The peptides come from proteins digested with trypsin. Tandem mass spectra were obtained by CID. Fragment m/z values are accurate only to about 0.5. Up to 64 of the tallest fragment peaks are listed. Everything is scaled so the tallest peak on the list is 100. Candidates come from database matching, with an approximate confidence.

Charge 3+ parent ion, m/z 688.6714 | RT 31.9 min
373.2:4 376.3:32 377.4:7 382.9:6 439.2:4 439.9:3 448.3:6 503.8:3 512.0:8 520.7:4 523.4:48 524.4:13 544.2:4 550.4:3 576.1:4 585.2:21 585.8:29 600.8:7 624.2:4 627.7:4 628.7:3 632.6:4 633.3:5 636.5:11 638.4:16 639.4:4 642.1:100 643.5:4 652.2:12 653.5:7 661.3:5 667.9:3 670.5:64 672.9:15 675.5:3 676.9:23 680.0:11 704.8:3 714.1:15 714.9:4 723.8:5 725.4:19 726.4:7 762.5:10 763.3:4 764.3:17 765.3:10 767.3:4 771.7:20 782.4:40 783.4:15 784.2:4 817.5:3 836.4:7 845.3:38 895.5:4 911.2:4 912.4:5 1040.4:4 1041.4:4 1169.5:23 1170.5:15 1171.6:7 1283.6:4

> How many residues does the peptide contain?
Residue count: 14.

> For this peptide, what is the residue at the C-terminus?
Lysine, written K.

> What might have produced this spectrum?
[TMT6plex]-C[Carbamidomethyl]YVDGSEEIGSDFK[TMT6plex]
Match confidence: 99%
Alternatives: nothing close

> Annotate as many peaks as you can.
376.3 → y1
523.4 → y2
638.4 → y3
725.4 → y4
782.4 → y5
895.5 → y6
448.3 → y6++
652.2 → b3
767.3 → b4
1040.4 → b7
520.7 → b7++
1169.5 → b8
585.2 → b8++
642.1 → b9++
670.5 → b10++
714.1 → b11++
771.7 → b12++
845.3 → b13++
661.3 → b10-H2O++
704.8 → b11-H2O++
762.5 → b12-H2O++
377.4 → y1 13C
524.4 → y2 13C
639.4 → y3 13C
726.4 → y4 13C
783.4 → y5 13C
1170.5 → b8 13C